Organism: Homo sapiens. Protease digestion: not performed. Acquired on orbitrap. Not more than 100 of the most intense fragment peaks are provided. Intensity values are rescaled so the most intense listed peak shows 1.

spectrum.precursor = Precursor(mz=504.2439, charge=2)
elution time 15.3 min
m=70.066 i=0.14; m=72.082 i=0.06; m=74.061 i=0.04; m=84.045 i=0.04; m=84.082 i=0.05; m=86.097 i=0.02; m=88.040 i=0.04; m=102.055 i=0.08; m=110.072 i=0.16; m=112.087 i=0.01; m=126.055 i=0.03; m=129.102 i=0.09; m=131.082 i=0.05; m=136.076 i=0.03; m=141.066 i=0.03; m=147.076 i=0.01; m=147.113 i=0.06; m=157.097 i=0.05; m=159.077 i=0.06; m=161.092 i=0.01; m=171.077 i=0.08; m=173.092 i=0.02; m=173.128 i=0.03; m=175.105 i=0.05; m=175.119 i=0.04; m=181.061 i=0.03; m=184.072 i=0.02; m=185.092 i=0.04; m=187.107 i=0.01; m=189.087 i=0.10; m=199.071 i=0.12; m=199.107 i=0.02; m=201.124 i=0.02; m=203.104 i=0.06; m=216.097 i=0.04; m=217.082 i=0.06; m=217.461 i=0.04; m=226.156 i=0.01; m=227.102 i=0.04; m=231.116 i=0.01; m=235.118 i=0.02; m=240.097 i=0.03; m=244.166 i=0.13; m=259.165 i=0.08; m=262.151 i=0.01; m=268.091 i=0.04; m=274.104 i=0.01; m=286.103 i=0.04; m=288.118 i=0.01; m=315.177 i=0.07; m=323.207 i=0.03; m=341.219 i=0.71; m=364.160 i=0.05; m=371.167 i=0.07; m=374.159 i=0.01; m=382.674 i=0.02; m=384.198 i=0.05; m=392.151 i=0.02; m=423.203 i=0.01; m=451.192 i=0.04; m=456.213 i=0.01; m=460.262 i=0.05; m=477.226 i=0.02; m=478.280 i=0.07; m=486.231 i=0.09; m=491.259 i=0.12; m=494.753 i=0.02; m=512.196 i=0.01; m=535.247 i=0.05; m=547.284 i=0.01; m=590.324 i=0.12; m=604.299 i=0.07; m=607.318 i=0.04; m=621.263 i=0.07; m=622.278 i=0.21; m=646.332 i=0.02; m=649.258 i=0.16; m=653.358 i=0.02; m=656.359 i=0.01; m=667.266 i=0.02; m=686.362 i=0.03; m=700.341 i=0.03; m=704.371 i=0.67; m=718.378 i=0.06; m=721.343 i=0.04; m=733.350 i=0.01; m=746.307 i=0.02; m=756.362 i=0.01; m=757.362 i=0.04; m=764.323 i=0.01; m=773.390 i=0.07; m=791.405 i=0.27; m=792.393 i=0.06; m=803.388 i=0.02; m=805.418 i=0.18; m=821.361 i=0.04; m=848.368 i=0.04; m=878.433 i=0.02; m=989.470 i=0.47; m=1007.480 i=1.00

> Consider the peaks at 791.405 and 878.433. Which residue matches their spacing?
Subtraction gives 87.028, which matches the residue mass of serine (S) (87.032).

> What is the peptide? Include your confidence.
ESSPEHPPK (prob. 99%)

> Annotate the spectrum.
immonium P (70.066), immonium E-H2O (84.045), immonium K-NH3 (84.082), a1+ (102.055), immonium H (110.072), y1-H2O+ (129.102), y1+ (147.113), a2+ (189.087), b2-H2O+ (199.071), b2+ (217.082), y2-H2O+ (226.156), y2+ (244.166), b3-H2O+ (286.103), y3-H2O+ (323.207), y3+ (341.219), int. PEH (364.160), int. SPEH (451.192), y4+ (478.280), b5-H2O+ (512.196), y5+ (607.318), b6-H2O+ (649.258), b6+ (667.266), y6-H2O+ (686.362), y6+ (704.371), b7-H2O+ (746.307), b7+ (764.323), y7-H2O+ (773.390), y7+ (791.405), y8+ (878.433), precursor+ (1007.480)